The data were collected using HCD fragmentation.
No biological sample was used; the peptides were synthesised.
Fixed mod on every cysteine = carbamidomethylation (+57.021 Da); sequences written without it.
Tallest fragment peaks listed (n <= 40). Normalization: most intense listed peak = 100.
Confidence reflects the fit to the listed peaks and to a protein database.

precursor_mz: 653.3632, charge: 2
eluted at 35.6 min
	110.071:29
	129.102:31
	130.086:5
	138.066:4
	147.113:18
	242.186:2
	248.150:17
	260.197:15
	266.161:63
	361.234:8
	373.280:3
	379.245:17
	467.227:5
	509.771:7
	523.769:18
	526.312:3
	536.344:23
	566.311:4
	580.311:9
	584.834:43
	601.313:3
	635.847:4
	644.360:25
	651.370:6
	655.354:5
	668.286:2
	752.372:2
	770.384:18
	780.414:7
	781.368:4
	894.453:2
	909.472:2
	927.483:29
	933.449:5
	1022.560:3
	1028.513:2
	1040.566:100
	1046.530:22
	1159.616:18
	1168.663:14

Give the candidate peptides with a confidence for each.
HKLFEDYLIK [99%]

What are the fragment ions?
110.071 (Imm-H), 129.102 (y1-H2O), 130.086 (y1-NH3), 147.113 (y1), 242.186 (y2-H2O), 248.150 (b2-H2O), 260.197 (y2), 266.161 (b2), 361.234 (b3-H2O), 373.280 (y3), 379.245 (b3), 467.227 (b7²⁺), 523.769 (b8²⁺), 526.312 (b4), 536.344 (y4), 580.311 (b9²⁺), 584.834 (y9²⁺), 644.360 (p-H2O²⁺), 651.370 (y5), 655.354 (b5), 752.372 (b6-H2O), 770.384 (b6), 780.414 (y6), 909.472 (y7-H2O), 927.483 (y7), 933.449 (b7), 1022.560 (y8-H2O), 1028.513 (b8-H2O), 1040.566 (y8), 1046.530 (b8), 1159.616 (b9), 1168.663 (y9)

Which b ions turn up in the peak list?
b2, b3, b4, b5, b6, b7, b8 and b9.

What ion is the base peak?
At m/z 1040.566: y8, corresponding to the last 8 residues (LFEDYLIK), charge 1+.

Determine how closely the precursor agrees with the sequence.
Error -0.8 ppm vs. calculated m/z 653.3637.